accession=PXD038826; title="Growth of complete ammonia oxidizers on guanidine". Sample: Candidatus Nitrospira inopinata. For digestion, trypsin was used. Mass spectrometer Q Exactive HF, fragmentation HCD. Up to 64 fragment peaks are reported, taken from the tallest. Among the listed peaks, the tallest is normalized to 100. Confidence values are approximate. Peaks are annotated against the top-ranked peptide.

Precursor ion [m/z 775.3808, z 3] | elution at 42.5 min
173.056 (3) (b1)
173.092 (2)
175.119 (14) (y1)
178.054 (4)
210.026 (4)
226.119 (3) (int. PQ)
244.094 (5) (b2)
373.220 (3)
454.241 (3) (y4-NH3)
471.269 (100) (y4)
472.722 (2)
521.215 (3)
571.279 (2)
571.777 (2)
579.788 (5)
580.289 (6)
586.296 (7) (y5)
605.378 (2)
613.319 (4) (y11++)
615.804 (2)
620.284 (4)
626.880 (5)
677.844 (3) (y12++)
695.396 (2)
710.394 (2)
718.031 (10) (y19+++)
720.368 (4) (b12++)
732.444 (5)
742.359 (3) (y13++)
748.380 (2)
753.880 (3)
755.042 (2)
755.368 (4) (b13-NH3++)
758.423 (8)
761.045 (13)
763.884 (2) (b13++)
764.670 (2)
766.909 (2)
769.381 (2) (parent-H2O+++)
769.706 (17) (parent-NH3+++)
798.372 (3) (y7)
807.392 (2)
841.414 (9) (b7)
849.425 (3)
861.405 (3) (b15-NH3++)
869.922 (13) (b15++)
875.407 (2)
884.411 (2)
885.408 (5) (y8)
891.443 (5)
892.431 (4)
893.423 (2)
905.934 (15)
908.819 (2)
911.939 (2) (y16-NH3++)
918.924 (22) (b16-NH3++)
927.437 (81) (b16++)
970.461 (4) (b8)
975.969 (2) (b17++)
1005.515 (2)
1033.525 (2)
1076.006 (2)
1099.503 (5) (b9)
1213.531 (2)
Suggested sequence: (+43.01)-EALQRAEEELARSPDDPQAR
Certainty: 0.85
PTMs: carbamylation on the N-terminus | Theoretical neutral mass: 2323.1153 Da | Share of listed intensity explained: 72% | Cleavages seen: 11 of 19 | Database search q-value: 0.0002 | Organism: Candidatus Nitrospira | Order not shown by the fragments: L3-E7, L10-R12, P14-D15, Q18-A19